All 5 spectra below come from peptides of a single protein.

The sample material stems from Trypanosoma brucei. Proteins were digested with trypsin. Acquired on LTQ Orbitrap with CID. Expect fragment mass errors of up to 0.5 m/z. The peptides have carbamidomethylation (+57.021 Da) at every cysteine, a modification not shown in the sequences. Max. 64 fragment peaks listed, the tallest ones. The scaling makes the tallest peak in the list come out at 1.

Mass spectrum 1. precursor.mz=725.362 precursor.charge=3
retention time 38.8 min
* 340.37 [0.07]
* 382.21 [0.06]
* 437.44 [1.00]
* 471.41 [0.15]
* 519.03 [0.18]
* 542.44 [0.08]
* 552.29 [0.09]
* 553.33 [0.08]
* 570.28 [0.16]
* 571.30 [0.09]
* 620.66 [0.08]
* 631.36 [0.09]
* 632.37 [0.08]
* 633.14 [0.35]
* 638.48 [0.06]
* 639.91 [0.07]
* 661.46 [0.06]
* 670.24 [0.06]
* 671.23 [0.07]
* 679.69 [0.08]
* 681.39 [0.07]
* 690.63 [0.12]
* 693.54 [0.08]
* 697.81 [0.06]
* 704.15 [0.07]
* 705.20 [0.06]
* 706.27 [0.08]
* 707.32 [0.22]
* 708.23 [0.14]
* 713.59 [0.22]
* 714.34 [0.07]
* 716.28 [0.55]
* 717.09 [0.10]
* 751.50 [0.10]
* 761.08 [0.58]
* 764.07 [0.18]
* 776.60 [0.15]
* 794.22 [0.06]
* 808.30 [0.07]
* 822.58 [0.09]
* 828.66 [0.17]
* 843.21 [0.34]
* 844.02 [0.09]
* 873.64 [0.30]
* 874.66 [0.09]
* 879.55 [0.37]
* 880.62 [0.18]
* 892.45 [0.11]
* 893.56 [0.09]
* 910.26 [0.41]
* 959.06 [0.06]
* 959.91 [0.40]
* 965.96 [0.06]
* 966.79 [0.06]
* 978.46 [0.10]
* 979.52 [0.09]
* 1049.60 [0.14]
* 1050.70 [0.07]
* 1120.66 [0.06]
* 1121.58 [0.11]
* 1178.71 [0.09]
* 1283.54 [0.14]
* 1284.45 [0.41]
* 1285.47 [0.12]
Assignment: QKVYEFDEVYPPHAPQAR (0.99)
Fragment matches: 340.37 [y6^2+], 437.44 [y8^2+], 471.41 [y4], 519.03 [y9^2+], 542.44 [y5], 631.36 [b5-17], 633.14 [y11^2+], 661.46 [y6-18], 679.69 [y6], 690.63 [y12^2+], 764.07 [y13^2+], 776.60 [y7], 828.66 [y14^2+], 873.64 [y8], 874.66 [y8 13C], 910.26 [y15^2+], 959.91 [y16^2+], 1120.66 [b9-18]

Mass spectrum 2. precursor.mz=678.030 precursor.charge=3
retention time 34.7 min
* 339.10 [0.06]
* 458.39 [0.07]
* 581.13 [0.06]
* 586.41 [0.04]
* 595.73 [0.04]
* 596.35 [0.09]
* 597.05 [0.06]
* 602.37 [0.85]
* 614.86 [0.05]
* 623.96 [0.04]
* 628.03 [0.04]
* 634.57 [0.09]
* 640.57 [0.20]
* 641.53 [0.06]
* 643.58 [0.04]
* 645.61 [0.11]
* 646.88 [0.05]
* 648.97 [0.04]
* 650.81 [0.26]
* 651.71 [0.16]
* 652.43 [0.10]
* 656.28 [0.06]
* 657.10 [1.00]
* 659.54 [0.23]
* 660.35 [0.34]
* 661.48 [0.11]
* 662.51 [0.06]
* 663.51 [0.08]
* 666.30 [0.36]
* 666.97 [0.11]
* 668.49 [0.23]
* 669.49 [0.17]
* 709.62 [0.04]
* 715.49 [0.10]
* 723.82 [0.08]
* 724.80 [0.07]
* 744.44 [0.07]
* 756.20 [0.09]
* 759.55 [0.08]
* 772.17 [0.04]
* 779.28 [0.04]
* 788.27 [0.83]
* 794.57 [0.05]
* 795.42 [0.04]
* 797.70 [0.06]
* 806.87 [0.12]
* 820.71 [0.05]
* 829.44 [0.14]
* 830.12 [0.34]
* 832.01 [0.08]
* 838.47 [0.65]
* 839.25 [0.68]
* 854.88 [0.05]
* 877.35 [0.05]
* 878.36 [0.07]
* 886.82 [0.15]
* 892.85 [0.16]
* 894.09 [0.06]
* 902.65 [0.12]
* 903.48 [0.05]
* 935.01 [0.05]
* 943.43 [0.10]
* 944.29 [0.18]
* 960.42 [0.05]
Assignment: LDKTGAEGQM(ox)LKEAVAINK (0.99)
Fragment matches: 458.39 [b4], 586.41 [b6], 602.37 [y17^3+], 640.57 [y18^3+], 659.54 [y12^2+], 744.44 [y7], 759.55 [y14^2+], 788.27 [y15^2+], 794.57 [b15^2+], 830.12 [b16^2+], 838.47 [y16^2+], 886.82 [b17^2+], 902.65 [y17^2+], 943.43 [b18^2+]

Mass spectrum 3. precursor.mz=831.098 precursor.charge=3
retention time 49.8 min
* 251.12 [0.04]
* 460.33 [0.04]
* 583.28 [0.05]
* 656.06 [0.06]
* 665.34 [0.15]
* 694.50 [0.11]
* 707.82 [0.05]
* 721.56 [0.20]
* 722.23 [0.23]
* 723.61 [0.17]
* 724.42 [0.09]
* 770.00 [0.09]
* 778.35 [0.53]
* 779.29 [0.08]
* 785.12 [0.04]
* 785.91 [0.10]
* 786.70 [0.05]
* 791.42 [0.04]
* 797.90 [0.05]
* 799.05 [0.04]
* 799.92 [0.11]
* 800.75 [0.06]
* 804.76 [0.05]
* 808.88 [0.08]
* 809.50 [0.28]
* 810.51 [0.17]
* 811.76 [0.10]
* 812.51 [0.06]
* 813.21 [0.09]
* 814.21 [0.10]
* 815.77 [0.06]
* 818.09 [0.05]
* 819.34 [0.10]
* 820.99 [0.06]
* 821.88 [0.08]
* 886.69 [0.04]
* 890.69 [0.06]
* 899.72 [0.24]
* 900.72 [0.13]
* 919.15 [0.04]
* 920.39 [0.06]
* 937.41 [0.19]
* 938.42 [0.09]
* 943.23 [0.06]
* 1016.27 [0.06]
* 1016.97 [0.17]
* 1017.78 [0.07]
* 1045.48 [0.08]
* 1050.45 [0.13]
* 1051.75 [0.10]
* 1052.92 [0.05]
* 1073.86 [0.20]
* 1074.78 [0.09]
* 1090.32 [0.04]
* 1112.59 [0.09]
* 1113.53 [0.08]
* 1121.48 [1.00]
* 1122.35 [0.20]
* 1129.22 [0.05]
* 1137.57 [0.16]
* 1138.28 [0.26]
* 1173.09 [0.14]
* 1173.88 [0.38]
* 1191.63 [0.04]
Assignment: HIPFRNSVLTYLLQDSM(ox)GGQAK (0.99)
Fragment matches: 251.12 [b2], 460.33 [y5], 665.34 [b11^2+], 694.50 [y7], 721.56 [b12^2+], 778.35 [b13^2+], 791.42 [y8-18], 809.50 [y8], 810.51 [y8 13C], 890.69 [b15-18^2+], 899.72 [b15^2+], 920.39 [y9-17], 937.41 [y9], 938.42 [y9 13C], 943.23 [b16^2+], 1016.97 [b17^2+], 1050.45 [y10], 1073.86 [b19^2+], 1121.48 [y20^2+], 1173.09 [b21^2+]

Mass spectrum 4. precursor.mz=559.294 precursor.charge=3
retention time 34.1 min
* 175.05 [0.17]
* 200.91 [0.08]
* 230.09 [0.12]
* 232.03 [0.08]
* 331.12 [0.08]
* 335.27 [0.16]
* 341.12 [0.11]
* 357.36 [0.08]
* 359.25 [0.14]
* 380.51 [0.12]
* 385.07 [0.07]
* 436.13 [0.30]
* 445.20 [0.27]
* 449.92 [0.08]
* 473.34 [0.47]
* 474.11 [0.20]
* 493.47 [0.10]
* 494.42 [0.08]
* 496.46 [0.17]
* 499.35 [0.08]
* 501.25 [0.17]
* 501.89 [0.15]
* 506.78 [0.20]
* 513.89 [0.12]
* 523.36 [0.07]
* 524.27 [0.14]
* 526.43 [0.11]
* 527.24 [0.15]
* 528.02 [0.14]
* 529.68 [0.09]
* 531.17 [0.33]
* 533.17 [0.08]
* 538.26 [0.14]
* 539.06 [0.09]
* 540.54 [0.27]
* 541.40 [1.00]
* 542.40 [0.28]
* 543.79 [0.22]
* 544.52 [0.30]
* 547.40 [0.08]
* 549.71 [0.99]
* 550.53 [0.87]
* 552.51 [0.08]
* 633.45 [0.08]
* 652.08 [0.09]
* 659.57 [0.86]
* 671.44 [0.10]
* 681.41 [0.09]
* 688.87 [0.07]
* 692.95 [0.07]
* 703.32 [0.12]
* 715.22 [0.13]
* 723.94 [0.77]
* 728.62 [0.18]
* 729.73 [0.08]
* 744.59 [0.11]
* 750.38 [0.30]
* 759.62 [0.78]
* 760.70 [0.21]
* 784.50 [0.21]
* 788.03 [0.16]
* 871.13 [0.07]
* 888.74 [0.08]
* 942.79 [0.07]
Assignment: TGAEGQM(ox)LKEAVAINK (0.99)
Fragment matches: 230.09 [b3], 331.12 [a4], 341.12 [b4-18], 357.36 [y3-17], 359.25 [b4], 445.20 [y4], 493.47 [y9^2+], 527.24 [b6-17 or y5-17], 531.17 [b10^2+], 544.52 [y5], 652.08 [b13^2+], 659.57 [y12^2+], 723.94 [y13^2+], 744.59 [y7], 759.62 [y14^2+], 788.03 [y15^2+]

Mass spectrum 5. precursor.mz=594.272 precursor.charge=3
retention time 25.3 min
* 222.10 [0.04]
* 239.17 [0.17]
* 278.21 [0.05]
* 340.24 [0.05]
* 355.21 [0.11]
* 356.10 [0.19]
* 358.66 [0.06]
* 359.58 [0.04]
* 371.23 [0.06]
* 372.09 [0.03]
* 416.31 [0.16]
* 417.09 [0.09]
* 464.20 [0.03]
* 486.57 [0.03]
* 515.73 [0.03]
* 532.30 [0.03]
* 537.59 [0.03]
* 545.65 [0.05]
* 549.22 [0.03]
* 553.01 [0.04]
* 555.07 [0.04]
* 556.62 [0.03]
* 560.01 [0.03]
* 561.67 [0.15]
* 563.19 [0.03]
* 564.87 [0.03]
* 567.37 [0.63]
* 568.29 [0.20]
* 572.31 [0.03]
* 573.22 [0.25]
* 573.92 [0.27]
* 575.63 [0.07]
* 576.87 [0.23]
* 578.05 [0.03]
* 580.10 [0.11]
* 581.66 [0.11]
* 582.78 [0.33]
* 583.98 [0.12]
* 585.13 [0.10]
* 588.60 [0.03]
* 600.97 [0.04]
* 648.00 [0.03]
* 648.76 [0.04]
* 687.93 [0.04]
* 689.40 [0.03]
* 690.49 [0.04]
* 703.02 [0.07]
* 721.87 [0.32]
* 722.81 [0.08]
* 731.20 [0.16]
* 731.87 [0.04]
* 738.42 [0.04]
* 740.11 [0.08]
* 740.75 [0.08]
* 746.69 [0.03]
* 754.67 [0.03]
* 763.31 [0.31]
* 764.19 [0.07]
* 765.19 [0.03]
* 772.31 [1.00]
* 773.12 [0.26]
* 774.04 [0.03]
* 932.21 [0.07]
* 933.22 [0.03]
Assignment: THTM(ox)GGYGEDRGINTR (0.99)
Fragment matches: 239.17 [b2], 340.24 [b3], 416.31 [y7^2+], 573.22 [a6], 648.00 [y12^2+], 772.31 [y14^2+]

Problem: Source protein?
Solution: Kinesin-like protein (Tb10.61.1750, Q388B7).

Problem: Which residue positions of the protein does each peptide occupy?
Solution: QKVYEFDEVYPPHAPQAR (529-546), THTMGGYGEDRGINTR (577-592), LDKTGAEGQMLKEAVAINK (724-742), TGAEGQMLKEAVAINK (727-742), HIPFRNSVLTYLLQDSMGGQAK (760-781).

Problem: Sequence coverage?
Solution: 75 of 820 amino acid residues (9%).